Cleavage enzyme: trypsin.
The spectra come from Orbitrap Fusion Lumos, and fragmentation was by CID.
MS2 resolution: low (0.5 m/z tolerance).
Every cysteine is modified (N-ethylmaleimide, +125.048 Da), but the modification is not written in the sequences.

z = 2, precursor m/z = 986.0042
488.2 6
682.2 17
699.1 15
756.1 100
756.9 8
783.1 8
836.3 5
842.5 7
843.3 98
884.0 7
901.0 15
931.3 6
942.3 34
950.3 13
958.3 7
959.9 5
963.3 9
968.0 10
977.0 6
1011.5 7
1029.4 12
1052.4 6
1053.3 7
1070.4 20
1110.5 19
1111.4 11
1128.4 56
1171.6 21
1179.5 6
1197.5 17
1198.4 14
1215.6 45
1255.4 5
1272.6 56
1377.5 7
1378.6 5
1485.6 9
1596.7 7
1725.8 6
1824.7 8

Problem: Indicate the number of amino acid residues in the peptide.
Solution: Length: 19 residues.

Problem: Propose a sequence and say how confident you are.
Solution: GLEGENVTTQVSPGNLEVK
Reliability: 99%

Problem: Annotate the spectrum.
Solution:
m/z 488.2: y4
m/z 756.1: y7
m/z 843.3: y8
m/z 942.3: y9
m/z 1070.4: y10
m/z 1171.6: y11
m/z 1272.6: y12
m/z 1485.6: y14
m/z 836.3: y16²⁺
m/z 901.0: y17²⁺
m/z 699.1: b7
m/z 1029.4: b10
m/z 1128.4: b11
m/z 1215.6: b12
m/z 1725.8: b17
m/z 1824.7: b18
m/z 1052.4: y10-H2O
m/z 1053.3: y10-NH3
m/z 1255.4: y12-NH3
m/z 682.2: b7-NH3
m/z 783.1: b8-NH3
m/z 1011.5: b10-H2O
m/z 1110.5: b11-H2O
m/z 1197.5: b12-H2O
m/z 977.0: parent-H2O²⁺

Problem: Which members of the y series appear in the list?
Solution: y4, y7, y8, y9, y10, y11, y12, y14, y16 and y17.

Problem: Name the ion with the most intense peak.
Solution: The signal at m/z 756.1 is annotated y7: the last 7 residues (PGNLEVK), charge 1+.

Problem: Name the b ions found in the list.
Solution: b7, b10, b11, b12, b17 and b18.

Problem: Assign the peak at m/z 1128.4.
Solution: Ion b11 is the peak at m/z 1128.4: the first 11 residues (GLEGENVTTQV), charge 1+.